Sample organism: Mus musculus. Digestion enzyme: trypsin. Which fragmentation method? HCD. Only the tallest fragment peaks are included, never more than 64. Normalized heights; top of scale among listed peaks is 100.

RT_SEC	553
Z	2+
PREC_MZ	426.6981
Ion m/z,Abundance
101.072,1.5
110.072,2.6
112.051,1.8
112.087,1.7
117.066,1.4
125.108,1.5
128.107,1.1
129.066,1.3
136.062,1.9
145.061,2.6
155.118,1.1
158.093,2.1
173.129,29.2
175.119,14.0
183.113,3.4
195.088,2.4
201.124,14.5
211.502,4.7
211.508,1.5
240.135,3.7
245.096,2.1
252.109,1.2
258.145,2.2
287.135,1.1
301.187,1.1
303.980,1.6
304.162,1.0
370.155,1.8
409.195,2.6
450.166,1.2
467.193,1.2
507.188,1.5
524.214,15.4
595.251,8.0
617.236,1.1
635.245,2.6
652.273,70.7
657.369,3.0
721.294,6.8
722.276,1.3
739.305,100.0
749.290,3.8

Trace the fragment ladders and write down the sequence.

The precursor's neutral mass is 851.382 Da, given m/z 426.6981 and charge 2+.

y series from the C-terminal end, starting value H2O + H+ (19.018):
y1 175.119: +156.101 = R
y2 304.162: +129.043 = E
y3 467.193: +163.031 = M(+31.99)
y4 524.214: +57.021 = G
y5 595.251: +71.037 = A
y6 652.273: +57.022 = G
y7 739.305: +87.032 = S
The gap from the last y ion to the whole peptide (MH+) is 113.08, which corresponds to L/I

b-ion ladder, read starting at the N-terminus, from a single proton (1.007):
b2 201.124: +200.117 = maybe L/I + S, or T + V; order not shown
b3 258.145: +57.021 = G

The spectrum matches ISGAGM[+31.9898]ER, whose calculated mass is 851.381 Da. The masses do not tell L from I, so that choice is not read from the ladders.

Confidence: fairly confident
Fragment ions: {"175.12": "y1 +R", "304.16": "y2 +E", "467.19": "y3 +M[+31.9898]", "524.21": "y4 +G", "595.25": "y5 +A", "652.27": "y6 +G", "739.31": "y7 +S", "370.16": "y7^2", "201.12": "b2 +IS", "258.15": "b3 +G", "158.09": "y1-NH3", "287.14": "y2-NH3", "450.17": "y3-NH3", "507.19": "y4-NH3", "635.25": "y6-NH3", "721.29": "y7-H2O", "722.28": "y7-NH3", "183.11": "b2-H2O", "240.14": "b3-H2O", "173.13": "a2", "101.07": "internal GA-CO", "117.07": "internal SG-CO", "129.07": "internal GA", "145.06": "internal SG", "112.09": "immonium R-NH3"}